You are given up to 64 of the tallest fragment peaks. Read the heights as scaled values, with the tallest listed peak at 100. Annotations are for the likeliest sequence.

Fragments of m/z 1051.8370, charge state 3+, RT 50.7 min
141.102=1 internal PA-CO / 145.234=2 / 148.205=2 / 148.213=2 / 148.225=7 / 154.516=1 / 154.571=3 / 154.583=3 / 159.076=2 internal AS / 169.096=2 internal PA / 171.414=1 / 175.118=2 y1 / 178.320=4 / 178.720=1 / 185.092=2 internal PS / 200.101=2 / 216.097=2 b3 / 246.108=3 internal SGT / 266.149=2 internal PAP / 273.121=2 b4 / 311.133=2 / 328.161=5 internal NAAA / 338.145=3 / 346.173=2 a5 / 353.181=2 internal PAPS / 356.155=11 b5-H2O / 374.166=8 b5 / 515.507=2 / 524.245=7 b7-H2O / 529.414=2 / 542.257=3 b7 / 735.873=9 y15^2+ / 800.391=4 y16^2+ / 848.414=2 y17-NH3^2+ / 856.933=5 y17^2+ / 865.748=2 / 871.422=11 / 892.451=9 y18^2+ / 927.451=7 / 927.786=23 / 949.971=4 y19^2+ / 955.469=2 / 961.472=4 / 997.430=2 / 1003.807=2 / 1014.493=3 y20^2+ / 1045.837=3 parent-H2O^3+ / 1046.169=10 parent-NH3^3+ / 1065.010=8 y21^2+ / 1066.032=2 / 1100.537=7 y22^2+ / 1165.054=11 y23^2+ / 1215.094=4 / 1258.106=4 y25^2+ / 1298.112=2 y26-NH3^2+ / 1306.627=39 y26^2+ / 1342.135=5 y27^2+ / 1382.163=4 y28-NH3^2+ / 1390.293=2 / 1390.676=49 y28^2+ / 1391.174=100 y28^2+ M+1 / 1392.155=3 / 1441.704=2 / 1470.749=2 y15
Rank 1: GASGTPAPSVEATEDALEPSNAAASSSAAPQRR (confidence 99%)
PTMs: none
Elemental formula: C128H209N41O52
Monoisotopic mass: 3152.4970 Da
Mass error: -2.5 ppm
Backbone bonds with an ion: 16 of 32
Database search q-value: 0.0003
Protein's organism: Rhodotorula toruloides
Neutral mass: 3152.489 Da

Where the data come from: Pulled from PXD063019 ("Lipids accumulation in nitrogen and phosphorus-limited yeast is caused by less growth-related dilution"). The study's record names Yarrowia lipolytica and Rhodotorula toruloides. The sample: strain: IFO0880; material: cells; method: label-free data-dependent acquisition, Orbitrap Fusion Lumos. Digestion of the proteins employed trypsin. Peptides were fragmented with HCD.